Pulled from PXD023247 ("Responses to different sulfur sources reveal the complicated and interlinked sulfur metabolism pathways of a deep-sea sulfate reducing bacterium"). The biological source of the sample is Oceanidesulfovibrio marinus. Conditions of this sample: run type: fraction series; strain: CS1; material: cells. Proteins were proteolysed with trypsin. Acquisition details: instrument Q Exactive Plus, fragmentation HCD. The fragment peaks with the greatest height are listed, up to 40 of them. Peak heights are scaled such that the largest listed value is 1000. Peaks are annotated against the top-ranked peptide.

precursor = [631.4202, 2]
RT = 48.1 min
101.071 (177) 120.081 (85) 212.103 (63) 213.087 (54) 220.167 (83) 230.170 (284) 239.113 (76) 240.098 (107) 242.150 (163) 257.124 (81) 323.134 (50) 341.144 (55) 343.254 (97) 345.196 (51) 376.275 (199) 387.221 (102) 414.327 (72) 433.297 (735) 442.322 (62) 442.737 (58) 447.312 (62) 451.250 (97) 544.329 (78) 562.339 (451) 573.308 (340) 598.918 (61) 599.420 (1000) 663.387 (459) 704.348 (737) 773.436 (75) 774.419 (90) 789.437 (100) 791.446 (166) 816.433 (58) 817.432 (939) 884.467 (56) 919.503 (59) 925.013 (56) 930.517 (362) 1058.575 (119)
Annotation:
y1 +K[TMT6plex]: 376.275
y2 +A: 447.312
b1 +[TMT6plex]-L: 343.254
b2 +V: 442.322
a2: 414.327
parent-CH4SO²⁺: 599.420
intact tag: 230.170
Peptide matches: {"[TMT6plex]-LVM[Oxidation]LLAK[TMT6plex]": "highly likely, 90%"}
Theoretical neutral mass: 1260.8245 Da; Error: +1.1 ppm; Bond coverage: 4 of 6; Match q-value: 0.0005; Protein match: Aspartate--tRNA(Asp/Asn) ligase (aspS, A0A6P1ZJT6); Residues: 560-566; Observed mass: 1260.826 Da; Order not shown by the fragments: M3-L5